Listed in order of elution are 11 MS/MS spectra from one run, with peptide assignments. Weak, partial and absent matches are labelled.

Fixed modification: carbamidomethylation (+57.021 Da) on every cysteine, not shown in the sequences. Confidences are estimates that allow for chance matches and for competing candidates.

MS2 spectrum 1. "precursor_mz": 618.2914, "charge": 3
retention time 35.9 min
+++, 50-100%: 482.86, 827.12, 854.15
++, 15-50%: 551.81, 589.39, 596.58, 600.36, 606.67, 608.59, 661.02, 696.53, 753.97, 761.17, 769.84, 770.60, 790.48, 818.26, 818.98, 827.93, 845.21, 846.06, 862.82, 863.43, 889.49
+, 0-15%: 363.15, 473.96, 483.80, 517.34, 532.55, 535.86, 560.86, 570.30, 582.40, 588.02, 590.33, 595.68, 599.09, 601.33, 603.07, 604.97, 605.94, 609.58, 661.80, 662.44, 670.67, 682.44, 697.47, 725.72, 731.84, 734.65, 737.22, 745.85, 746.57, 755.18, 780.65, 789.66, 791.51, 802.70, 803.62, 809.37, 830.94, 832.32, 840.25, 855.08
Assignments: y3 +SEK (363.15), y6 +EAV (662.44), y7 +Q (790.48), y8 +V (889.49), y10²⁺ +PD[+37.9469] (570.30), y13²⁺ +QLS (734.65), y14²⁺ +A (769.84), y15²⁺ +N (827.12), b9²⁺ (482.86), b10²⁺ +V (532.55), b11²⁺ +Q (596.58), b12²⁺ +E (661.02), b13²⁺ +A (696.53), b14²⁺ +V (745.85), b15²⁺ +S (789.66), b16²⁺ +E (854.15), y7+i (791.51)
Peptide call: SLNAQLSPDVQEAVSEK plus a calcium ion in place of two protons (+37.947 Da), site not determined
Est. probability: 90%

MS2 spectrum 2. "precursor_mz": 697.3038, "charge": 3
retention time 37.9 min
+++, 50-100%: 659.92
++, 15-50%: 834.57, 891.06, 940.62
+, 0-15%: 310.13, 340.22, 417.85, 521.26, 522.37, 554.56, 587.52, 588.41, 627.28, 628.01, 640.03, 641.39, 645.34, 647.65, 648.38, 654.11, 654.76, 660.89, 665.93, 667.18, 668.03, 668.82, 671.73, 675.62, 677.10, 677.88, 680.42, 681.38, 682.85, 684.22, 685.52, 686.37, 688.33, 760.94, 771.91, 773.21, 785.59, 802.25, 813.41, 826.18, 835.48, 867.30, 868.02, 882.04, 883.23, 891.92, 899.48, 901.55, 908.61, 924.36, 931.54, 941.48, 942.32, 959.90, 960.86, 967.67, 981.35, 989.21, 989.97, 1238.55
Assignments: y5 (521.26), y6 +Y (684.22), y12²⁺ (760.94), y13²⁺ +F (834.57), y14²⁺ +I (891.06), y15²⁺ +V (940.62), y15³⁺ (627.28), y16²⁺ +P (989.21), y16³⁺ (659.92), b3 +IPV (310.13), b12²⁺ (785.59), y16-NH3³⁺ or y16-H2O³⁺ (654.11), y5+i (522.37)
Peptide call: IPVIFCCENNHYGMGTR + a sodium ion in place of a proton (+21.982 Da) (site open)
Est. probability: 90%

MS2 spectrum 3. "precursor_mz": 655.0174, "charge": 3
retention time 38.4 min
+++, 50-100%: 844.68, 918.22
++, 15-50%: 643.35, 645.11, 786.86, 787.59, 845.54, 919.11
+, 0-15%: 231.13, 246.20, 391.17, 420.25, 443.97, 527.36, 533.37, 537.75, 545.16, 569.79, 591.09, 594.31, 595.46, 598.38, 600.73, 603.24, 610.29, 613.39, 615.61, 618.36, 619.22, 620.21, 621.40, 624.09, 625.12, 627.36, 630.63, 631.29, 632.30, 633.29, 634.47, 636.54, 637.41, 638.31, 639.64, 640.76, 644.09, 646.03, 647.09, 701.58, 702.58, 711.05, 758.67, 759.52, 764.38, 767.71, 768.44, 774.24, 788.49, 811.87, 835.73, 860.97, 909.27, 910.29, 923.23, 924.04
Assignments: y11²⁺ (595.46), y12²⁺ +V (645.11), y15²⁺ +GNI (786.86), y16²⁺ +N[+0.9840] (844.68), y17²⁺ +F (918.22), b3 +KFN[+0.9840] (391.17), y13²⁺ or b14-H2O²⁺ (701.58)
Peptide call: KFN[+0.9840]GNIVSSELSAAVNRR
Est. probability: 95%

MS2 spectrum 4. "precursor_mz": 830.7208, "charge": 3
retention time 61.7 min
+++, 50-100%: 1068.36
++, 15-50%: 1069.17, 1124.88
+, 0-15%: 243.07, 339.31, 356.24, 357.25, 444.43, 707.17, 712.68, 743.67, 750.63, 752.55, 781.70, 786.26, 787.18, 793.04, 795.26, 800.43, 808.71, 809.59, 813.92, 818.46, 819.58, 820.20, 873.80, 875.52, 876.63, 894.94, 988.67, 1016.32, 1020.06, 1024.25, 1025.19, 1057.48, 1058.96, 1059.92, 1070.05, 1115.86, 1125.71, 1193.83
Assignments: none
Peptide call: unknown

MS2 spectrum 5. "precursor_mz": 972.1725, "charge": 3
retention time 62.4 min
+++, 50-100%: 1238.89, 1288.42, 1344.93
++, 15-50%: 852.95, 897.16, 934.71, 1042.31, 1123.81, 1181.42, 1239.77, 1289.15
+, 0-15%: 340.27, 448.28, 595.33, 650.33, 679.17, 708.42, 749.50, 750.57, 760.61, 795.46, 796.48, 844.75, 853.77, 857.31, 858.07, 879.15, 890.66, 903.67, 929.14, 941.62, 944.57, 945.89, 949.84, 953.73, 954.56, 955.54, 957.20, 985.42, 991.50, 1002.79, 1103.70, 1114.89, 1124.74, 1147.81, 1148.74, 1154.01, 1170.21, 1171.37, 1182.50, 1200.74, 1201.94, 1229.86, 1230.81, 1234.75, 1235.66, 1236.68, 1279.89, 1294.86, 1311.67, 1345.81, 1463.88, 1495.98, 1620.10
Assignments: y6 (749.50), y10 (1103.70), y11 +P (1200.74), y12²⁺ +R (679.17), y13²⁺ +Y (760.61), y15²⁺ +GQ (852.95), y18²⁺ +N[+0.9840]TY (1042.31), y19²⁺ +Y (1123.81), y20²⁺ +D (1181.42), y21²⁺ +N (1238.89), y22²⁺ +V (1288.42), y23²⁺ +I (1344.93), y23³⁺ (897.16), b3 +ILI (340.27), b16²⁺ (957.20), b6-H2O (650.33), y16²⁺ or y24³⁺ (934.71), y11+i (1201.94)
Peptide call: ILIVNDYN[+0.9840]TYGQYRPTPGVLQVDFK
Est. probability: 55%
Not ruled out: ILIVNDYNTYGQ[+0.9840]YRPTPGVLQVDFK, 20%; ILIVN[+0.9840]DYNTYGQYRPTPGVLQVDFK, 15%
Localization is not certain.

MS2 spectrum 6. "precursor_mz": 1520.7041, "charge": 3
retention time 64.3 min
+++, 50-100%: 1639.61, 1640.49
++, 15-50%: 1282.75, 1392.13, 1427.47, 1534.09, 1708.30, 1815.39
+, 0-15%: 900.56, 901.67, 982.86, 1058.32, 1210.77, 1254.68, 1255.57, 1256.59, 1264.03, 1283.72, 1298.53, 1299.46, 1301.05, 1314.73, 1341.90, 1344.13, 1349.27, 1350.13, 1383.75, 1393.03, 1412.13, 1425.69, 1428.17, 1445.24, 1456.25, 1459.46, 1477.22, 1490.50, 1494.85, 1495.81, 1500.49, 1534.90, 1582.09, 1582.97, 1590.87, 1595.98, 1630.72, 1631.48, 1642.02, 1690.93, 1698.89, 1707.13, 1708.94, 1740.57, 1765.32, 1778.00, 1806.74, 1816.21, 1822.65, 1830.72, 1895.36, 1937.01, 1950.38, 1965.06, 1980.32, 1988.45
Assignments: y8 (900.56), y22²⁺ (1299.46), y23²⁺ +W (1392.13), y24²⁺ +A (1427.47), y25²⁺ +V (1477.22), y26²⁺ +I (1534.09), y28²⁺ +PD (1639.61), y29²⁺ +H (1708.30), y30²⁺ +L (1765.32), y31²⁺ +T (1815.39), y32²⁺ +C (1895.36), y35³⁺ +AGQ (1349.27), y37³⁺ +VE (1425.69), b12 (1282.75), b14 +PD (1494.85), b17 +IVA (1778.00), b32²⁺ (1830.72), b12+i (1283.72), b14+i (1495.81)
Peptide call: TGQVEAGQCTLHPDIVAWSAYCPSCSWRPN[+0.9840]MVPIAEEVSR
Est. probability: 35%
Not ruled out: another sequence or form, 65%

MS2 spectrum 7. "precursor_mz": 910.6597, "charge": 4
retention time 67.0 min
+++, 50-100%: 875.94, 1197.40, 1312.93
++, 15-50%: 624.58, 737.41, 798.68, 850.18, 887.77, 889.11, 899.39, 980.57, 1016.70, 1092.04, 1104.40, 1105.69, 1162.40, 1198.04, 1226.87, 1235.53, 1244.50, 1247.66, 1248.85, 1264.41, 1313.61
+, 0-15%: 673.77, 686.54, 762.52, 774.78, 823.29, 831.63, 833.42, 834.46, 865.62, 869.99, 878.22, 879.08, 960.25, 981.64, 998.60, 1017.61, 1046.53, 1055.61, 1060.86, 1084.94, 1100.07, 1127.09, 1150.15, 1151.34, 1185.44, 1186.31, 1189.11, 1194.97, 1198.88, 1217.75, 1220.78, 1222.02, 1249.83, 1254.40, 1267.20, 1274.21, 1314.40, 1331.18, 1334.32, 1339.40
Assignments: y7 (762.52), y8 +A (833.42), y9 +F (980.57), y12 +PGI (1247.66), y12²⁺ (624.58), y21²⁺ (1185.44), y22²⁺ +A (1220.78), y23²⁺ +S (1264.41), y24²⁺ +P (1312.93), b5 (686.54), b9 (1016.70), b15²⁺ (875.94), b21²⁺ (1197.40), b23²⁺ +PG (1274.21), y25-H2O²⁺ (1339.40), b9-H2O (998.60), b9+i (1017.61), y12+i (1248.85)
Peptide call: AYHQWSTAAPSAYDYTEVELAPGIFANDAISDK, carrying a calcium ion in place of two protons (+37.947 Da) at an undetermined site
Est. probability: 40%
Not ruled out: another sequence or form, 60%

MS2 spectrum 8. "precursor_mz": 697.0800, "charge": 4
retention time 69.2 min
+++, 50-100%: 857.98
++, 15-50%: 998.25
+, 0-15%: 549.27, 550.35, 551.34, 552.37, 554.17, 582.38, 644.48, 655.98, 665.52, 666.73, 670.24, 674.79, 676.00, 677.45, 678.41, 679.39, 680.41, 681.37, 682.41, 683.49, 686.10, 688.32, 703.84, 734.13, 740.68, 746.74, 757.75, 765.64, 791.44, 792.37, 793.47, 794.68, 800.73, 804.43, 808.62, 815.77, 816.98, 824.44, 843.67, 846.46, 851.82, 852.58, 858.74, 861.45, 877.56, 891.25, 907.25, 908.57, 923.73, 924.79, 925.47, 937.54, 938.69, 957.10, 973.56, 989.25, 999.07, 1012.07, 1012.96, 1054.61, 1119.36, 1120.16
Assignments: y4 (549.27), y5 +E (678.41), y6 +L (791.44), y23³⁺ (857.98), b19²⁺ (998.25), y4+i (550.35)
Peptide call: TITAEAVGLDNAPGHYTNFLEWMGR plus a sodium ion in place of a proton (+21.982 Da), site not determined
Est. probability: 90%

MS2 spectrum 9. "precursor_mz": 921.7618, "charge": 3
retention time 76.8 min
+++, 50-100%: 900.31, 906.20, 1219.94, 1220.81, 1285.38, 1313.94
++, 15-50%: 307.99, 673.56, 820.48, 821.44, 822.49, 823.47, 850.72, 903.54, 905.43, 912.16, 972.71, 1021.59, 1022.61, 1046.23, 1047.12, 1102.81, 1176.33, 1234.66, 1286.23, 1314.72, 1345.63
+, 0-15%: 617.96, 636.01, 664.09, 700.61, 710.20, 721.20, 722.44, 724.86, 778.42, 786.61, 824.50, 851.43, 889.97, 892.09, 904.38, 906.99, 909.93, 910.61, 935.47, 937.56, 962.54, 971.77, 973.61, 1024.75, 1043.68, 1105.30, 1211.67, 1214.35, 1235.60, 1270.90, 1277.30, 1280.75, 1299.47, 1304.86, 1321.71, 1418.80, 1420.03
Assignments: y6 (823.47), y7 +N (937.56), y8 +S (1024.75), y10 +PL (1234.66), y10²⁺ (617.96), y11 +S (1321.71), y12 +P (1418.80), y12²⁺ (710.20), y16²⁺ (972.71), y17²⁺ +F (1046.23), y18²⁺ +L (1102.81), y19²⁺ +F (1176.33), y20²⁺ +S (1219.94), y21²⁺ +M (1285.38), y22²⁺ +G (1313.94), b7 (820.48), b11 (1345.63), b11²⁺ or b6 (673.56), y22-H2O²⁺ or y11-NH3 (1304.86), y6+i (824.50), y10+i (1235.60)
Peptide call: HGMSFLFDEQMPSPLSNPLQFYR, carrying a sodium ion in place of a proton (+21.982 Da) at an undetermined site
Est. probability: 90%

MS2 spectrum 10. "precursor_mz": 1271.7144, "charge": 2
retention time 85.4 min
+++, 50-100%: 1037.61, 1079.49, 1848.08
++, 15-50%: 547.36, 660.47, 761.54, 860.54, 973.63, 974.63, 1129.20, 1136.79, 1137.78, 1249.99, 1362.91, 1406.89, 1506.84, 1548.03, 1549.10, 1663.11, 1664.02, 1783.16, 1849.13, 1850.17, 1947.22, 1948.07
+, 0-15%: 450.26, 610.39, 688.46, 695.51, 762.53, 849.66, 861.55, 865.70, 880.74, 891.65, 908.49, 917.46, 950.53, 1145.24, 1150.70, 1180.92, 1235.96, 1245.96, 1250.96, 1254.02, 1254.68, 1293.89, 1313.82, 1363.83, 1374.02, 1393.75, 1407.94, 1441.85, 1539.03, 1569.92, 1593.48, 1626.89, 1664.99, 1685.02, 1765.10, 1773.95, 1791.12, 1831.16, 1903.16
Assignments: y5 (547.36), y6 +L (660.47), y7 +T (761.54), y8 +V (860.54), y9 +L (973.63), y10 +Y (1136.79), y11 +L (1249.99), y12 +L (1362.91), y14 +GQ (1548.03), y15 +N[+0.9840] (1663.11), y16 +Q (1791.12), y17 +G (1848.08), y18 +V (1947.22), y20²⁺ +PI (1079.49), b7 (695.51), b9 +GQ (880.74), b13 (1293.89), b14 +L (1406.89), b15 +Y (1569.92), y16-NH3 (1773.95), y17-NH3 (1831.16), b17-NH3 (1765.10), y7+i (762.53), y8+i (861.55), y9+i (974.63), y10+i (1137.78), y11+i (1250.96), y12+i (1363.83), b14+i (1407.94), y14+i (1549.10), y15+i (1664.02), y17+i (1849.13), y18+i (1948.07)
Peptide call: TANVPIVGQN[+0.9840]GQLLYLVTLSDVVK
Est. probability: 90%
Not ruled out: TANVPIVGQNGQ[+0.9840]LLYLVTLSDVVK, 5%
Localization is not certain.

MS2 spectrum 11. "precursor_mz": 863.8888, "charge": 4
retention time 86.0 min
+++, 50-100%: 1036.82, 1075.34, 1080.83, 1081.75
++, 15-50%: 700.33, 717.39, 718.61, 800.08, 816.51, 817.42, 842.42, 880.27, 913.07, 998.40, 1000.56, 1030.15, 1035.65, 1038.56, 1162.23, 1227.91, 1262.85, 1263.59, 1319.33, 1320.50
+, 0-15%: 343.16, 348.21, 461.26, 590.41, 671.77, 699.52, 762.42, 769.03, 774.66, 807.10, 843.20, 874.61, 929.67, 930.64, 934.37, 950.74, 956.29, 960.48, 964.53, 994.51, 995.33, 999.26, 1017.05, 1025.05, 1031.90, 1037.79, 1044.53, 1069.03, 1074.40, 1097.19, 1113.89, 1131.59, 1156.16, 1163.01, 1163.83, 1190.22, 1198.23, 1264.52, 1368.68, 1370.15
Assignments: y3 +NSK (348.21), y4 +L (461.26), y6 +QQ (717.39), y7 +V (816.51), y8 +L (929.67), y9 +A (1000.56), y10 +M (1131.59), y14²⁺ (800.08), y15²⁺ +C (880.27), y26³⁺ (1080.83), y27³⁺ +V (1113.89), b3 +NVE (343.16), b21²⁺ (1319.33), b22²⁺ +V (1368.68), b16-H2O²⁺ (1030.15), b20²⁺ or y11 (1262.85), y7+i (817.42)
Peptide call: NVEIPHYYLFEECCAENMMALVQQLNSK, carrying a sodium ion in place of a proton (+21.982 Da) at an undetermined site
Est. probability: 90%

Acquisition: The sample material stems from Trypanosoma brucei brucei TREU927. Sample conditions: strain: TREU927; material: affinity-purified mitoribosomal small subunit assembly intermediate. Cleaved with trypsin. The experiment used LTQ Orbitrap Elite as its mass spectrometer. MS2 resolution: low (0.5 m/z tolerance).